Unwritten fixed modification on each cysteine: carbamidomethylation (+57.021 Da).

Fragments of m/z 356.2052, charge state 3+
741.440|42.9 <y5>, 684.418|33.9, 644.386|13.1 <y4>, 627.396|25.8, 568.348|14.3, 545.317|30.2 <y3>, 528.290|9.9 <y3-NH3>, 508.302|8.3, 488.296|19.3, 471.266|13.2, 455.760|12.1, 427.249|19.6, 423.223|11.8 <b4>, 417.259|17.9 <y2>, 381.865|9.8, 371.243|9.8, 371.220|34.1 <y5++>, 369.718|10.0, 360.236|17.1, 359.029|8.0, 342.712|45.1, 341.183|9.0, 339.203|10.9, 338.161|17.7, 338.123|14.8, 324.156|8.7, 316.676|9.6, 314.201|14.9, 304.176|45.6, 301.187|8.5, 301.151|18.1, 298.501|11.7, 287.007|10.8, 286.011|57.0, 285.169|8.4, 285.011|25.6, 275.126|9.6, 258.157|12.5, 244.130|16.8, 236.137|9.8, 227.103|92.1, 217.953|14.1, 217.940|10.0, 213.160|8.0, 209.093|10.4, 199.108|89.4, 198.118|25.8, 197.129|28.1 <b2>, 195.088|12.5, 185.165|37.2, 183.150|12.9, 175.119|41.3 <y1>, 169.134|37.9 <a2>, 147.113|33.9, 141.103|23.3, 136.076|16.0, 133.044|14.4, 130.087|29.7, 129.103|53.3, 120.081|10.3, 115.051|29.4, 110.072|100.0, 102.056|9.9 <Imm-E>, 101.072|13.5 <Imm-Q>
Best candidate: VPEPVQK(gg)R - high
Mods: a diglycine remnant of ubiquitin on K7 | Chemical formula: C46H79N15O14 | Calculated mass: 1065.5931 Da | Intensity explained: 20% | Cleavages seen: 6 of 7 | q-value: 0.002 | Protein: Zinc finger SWIM domain-containing protein 4 (ZSWIM4, Q9H7M6) | Species: Homo sapiens | Precursor neutral mass: 1065.594 Da | Order taken from the database: V1-P2

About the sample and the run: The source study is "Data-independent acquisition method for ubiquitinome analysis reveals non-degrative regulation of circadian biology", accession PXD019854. Species sampled: Homo sapiens. Conditions of this sample: strain: U2OS; material: cells; treatment: MG132 (proteasome inhibitor); dose: 10 µM; time: 4 h; medium: DMEM with 10% fetal bovine serum; extract: diGly (K-ε-GG) antibody enrichment; fraction: pool P2. Enzyme: trypsin. Spectra from Q Exactive, fragmentation method HCD.